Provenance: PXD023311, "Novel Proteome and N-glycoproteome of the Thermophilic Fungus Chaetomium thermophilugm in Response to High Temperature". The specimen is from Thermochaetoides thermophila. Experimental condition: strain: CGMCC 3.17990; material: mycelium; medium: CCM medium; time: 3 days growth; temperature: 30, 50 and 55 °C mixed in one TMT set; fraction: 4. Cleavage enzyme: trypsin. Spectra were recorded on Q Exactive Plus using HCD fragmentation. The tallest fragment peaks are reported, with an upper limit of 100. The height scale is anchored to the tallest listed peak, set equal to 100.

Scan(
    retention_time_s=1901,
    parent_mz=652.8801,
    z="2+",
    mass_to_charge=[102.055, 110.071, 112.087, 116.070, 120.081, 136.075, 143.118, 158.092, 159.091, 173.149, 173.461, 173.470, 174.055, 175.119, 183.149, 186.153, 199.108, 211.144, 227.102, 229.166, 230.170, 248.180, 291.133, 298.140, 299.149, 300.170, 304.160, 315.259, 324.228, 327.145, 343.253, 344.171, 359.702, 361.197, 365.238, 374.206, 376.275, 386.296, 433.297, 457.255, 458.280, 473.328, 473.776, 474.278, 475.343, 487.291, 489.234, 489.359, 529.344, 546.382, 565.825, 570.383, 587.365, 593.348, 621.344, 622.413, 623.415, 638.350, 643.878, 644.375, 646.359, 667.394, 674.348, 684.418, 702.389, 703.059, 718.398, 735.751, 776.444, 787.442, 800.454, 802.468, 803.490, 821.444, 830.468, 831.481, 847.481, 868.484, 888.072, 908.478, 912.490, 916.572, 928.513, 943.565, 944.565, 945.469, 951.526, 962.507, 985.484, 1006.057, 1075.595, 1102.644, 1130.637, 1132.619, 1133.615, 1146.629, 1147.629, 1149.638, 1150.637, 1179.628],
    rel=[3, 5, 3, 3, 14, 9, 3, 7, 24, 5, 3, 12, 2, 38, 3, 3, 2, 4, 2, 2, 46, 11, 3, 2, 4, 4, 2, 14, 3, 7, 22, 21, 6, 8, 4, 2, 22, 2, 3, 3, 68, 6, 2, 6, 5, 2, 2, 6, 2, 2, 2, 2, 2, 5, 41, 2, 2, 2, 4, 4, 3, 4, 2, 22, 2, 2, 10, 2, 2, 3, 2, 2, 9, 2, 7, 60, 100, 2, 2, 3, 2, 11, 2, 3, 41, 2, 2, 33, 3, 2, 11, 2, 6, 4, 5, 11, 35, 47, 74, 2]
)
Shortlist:
- [+229.1629]-IDYPLIWR (99%)
Chemical formula: C61[13C]4H98N13[15N]O14 | Matched intensity: 62% | Cleavages seen: 7 of 7 | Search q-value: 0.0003 | Protein match: Uncharacterized protein (CTHT_0070380, G0SHK7) | Taxon: Chaetomium thermophilum | Observed mass: 1303.746 Da
Fragment assignments:
112.087	imm R-NH3
136.075	imm Y
158.092	y1-NH3
159.091	imm W
175.119	y1
183.149	int(PL-CO)
211.144	int(PL)
230.170	intact tag
300.170	int(IW)
315.259	a1
324.228	int(PLI)
343.253	b1
344.171	y2-NH3
361.197	y2
374.206	int(YPL)
457.255	y3-NH3
458.280	b2
474.278	y3
487.291	int(YPLI)
489.234	int(DYPL)
587.365	y4
593.348	a3
621.344	b3
643.878	precursor-H2O²⁺
644.375	precursor-H2O²⁺ isotope
667.394	y5-NH3
684.418	y5
718.398	b4
803.490	a5
831.481	b5
847.481	y6
916.572	a6
944.565	b6
962.507	y7
1102.644	a7
1130.637	b7